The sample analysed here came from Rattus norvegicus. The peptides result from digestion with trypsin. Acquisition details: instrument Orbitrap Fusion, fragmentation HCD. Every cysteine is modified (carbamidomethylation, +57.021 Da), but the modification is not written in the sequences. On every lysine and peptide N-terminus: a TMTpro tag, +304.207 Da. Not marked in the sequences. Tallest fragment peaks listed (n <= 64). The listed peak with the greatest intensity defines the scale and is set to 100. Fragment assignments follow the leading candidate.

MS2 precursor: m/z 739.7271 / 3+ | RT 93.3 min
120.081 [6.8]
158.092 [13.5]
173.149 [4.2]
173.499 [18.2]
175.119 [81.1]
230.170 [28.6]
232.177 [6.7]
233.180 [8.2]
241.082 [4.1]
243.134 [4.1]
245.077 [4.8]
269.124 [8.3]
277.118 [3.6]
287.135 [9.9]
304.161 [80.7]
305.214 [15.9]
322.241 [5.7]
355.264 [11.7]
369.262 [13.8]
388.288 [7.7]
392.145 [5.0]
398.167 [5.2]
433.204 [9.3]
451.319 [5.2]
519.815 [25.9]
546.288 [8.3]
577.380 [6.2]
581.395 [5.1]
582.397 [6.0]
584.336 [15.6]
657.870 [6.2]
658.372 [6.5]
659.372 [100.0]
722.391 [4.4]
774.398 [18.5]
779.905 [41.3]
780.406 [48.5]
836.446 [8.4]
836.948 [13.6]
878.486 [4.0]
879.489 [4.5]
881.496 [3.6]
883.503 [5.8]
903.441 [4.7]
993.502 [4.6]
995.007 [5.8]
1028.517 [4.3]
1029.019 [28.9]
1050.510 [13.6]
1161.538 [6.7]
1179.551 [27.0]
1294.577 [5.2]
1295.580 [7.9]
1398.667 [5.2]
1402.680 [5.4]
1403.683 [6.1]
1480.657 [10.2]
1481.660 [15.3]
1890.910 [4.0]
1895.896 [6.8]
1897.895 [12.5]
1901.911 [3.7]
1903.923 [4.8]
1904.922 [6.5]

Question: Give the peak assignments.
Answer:
ion	m/z
y1	175.119
y2	304.161
y3	433.204
y4	546.288
y5	659.372
y6	774.398
y7	903.441
y8	1050.510
y9	1179.551
y10	1294.577
y11	1480.657
b1²⁺	369.262
b3²⁺	519.815
b4²⁺	584.336
b5²⁺	657.870
b6²⁺	722.391
b7²⁺	779.905
b8²⁺	836.446
y1-NH3	158.092
y2-NH3	287.135
y9-H2O	1161.538
internal LE	243.134
internal DE	245.077
internal EF	277.118
internal DEF	392.145
imm F	120.081
tag ion	305.214
b5²⁺ isotope	658.372
b7²⁺ isotope	780.406
b8²⁺ isotope	836.948
y10 isotope	1295.580
y11 isotope	1481.660

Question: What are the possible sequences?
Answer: {"KWDEFEDLLEER": "high, 99%"}

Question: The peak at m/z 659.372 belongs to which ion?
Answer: Ion y5 is the peak at m/z 659.372: the last 5 residues (LLEER), charge 1+.

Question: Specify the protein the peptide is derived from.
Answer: Dihydroxyacetone phosphate acyltransferase (Gnpat, Q9ES71), residues 30 to 41.